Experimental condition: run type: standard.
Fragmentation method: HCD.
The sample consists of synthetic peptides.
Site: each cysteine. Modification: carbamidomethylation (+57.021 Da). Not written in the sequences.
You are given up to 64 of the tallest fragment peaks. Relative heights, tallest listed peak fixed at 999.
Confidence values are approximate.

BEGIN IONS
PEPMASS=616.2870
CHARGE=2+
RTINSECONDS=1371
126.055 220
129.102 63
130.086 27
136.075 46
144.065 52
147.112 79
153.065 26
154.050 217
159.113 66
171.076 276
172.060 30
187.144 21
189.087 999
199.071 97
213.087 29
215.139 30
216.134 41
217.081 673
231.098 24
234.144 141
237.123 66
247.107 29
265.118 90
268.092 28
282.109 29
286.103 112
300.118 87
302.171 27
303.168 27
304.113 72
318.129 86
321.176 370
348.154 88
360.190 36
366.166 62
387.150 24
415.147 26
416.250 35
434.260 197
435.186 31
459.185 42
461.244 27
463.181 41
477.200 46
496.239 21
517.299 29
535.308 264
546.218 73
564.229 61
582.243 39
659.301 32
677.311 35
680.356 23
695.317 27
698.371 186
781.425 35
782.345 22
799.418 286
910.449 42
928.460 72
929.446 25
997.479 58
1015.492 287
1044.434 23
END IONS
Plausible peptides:
- SESETYTLSSK, 99%
Modifications: none
Elemental formula: C51H82N12O23
Precursor error: -1.7 ppm
Intensity explained: 76%
Observed mass: 1230.559 Da
Peak labels: 147.112 is y1, 234.144 is y2, 321.176 is y3, 434.260 is y4, 535.308 is y5, 698.371 is y6, 799.418 is y7, 928.460 is y8, 1015.492 is y9, 217.081 is b2, 304.113 is b3, 129.102 is y1-18, 130.086 is y1-17, 216.134 is y2-18, 303.168 is y3-18, 416.250 is y4-18, 517.299 is y5-18, 680.356 is y6-18, 910.449 is y8-18, 997.479 is y9-18, 199.071 is b2-18, 286.103 is b3-18, 415.147 is b4-18, 189.087 is a2, 187.144 is internal TL-28, 213.087 is internal ET-18, 215.139 is internal TL, 231.098 is internal ET, 237.123 is internal TY-28, 247.107 is internal TY-18, 265.118 is internal TY, 300.118 is internal SET-18, 302.171 is internal TLS, 318.129 is internal SET, 348.154 is internal TYT-18, 366.166 is internal TYT, 136.075 is imm(Y)